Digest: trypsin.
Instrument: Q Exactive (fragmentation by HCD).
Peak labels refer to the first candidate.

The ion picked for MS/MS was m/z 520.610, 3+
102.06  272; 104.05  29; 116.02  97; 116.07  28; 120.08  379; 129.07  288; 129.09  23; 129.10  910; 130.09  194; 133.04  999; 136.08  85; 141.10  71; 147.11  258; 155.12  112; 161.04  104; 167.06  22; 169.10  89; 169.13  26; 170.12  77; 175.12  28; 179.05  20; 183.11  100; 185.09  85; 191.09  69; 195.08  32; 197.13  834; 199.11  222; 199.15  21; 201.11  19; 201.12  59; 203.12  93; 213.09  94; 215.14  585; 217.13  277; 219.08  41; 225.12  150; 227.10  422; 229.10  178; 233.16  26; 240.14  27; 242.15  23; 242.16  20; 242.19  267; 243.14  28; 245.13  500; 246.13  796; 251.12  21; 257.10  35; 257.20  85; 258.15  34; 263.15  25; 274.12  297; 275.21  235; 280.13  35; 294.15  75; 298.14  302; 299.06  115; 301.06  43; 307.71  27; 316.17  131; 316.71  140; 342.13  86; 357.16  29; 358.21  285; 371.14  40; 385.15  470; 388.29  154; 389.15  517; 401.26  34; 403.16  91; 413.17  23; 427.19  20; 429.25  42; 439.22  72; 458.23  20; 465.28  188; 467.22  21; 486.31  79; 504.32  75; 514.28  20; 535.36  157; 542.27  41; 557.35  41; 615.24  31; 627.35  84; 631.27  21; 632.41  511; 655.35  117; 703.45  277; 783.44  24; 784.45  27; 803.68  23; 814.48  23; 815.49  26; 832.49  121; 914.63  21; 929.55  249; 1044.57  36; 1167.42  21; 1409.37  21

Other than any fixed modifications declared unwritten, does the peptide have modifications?
Yes, as follows: carbamidomethylation on C3.

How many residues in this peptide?
Its length is 13 residues.

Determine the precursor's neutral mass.
(m/z − 1.00728) × 3 = 1558.808 Da.

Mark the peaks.
147.11	y1 +K
275.21	y2 +K
388.29	y3 +L
535.36	y4 +F
632.41	y5 +P
316.71	y5(2+)
703.45	y6 +A
832.49	y7 +E
929.55	y8 +P
465.28	y8(2+)
1044.57	y9 +D
243.14	b2 +EI
403.16	b3 +C[Carbamidomethyl]
631.27	b5 +LD
129.10	y1-18
130.09	y1-17
257.20	y2-18
814.48	y7-18
514.28	y9-17(2+)
225.12	b2-18
385.15	b3-18
102.06	a1
215.14	a2
280.13	int PEA-18
298.14	int PEA
316.17	int APF
342.13	int DPE
358.21	int PFL
389.15	int C[Carbamidomethyl]LD
413.17	int DPEA
429.25	int APFL
486.31	int PFLK
655.35	int PEAPFL
120.08	imm F
133.04	imm C(cam)

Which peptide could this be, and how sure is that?
#1 EIC[Carbamidomethyl]LDPEAPFLKK (99%)

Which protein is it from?
C-X-C motif chemokine 5 (CXCL5, P42830), residues 89 to 101.

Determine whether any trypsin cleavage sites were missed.
1, on the C-terminal side of K12.

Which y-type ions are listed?
y1, y2, y3, y4, y5, y6, y7, y8 and y9.

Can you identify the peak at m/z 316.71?
The peak at m/z 316.71 belongs to y5(2+), i.e. the last 5 residues (PFLKK), charge 2+.